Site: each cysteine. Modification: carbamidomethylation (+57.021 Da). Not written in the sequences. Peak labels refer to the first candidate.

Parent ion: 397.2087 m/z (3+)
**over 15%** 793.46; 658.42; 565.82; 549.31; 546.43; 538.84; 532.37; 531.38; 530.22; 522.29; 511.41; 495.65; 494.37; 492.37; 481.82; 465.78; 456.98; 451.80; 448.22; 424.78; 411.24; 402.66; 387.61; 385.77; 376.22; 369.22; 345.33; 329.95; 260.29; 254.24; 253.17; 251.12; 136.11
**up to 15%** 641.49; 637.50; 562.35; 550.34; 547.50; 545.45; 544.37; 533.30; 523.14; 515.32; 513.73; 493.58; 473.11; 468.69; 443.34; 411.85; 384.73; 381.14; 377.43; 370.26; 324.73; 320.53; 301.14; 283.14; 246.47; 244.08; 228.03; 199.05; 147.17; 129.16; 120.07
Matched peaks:
* 147.17 = y1 +K
* 260.29 = y2 +I
* 511.41 = y4 +NH
* 658.42 = y5 +F
* 329.95 = y5++
* 411.24 = y6++ +Y
* 254.24 = b2 +RP
* 369.22 = b3 +D
* 532.37 = b4 +Y
* 793.46 = b6 +FN
* 465.78 = b7++ +H
* 522.29 = b8++ +I
* 129.16 = a1 or y1-H2O
* 120.07 = Imm-F
* 136.11 = Imm-Y
* 370.26 = b3 13C
* 533.30 = b4 13C
Call: RPDYFNHIK (confidence 99%)
Modifications: none | Elemental formula: C55H80N16O14 | Matched intensity: 36% | Measured neutral mass: 1188.604 Da | Order not fixed by the main ion series: R1-P2

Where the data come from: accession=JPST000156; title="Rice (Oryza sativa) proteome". The sample derives from Oryza sativa. Recorded for this sample: material: undifferentiated cultured cells; extract: tryptic digest. The digestion used trypsin. Spectra from LTQ Orbitrap. Fragment tolerance: 0.5 m/z.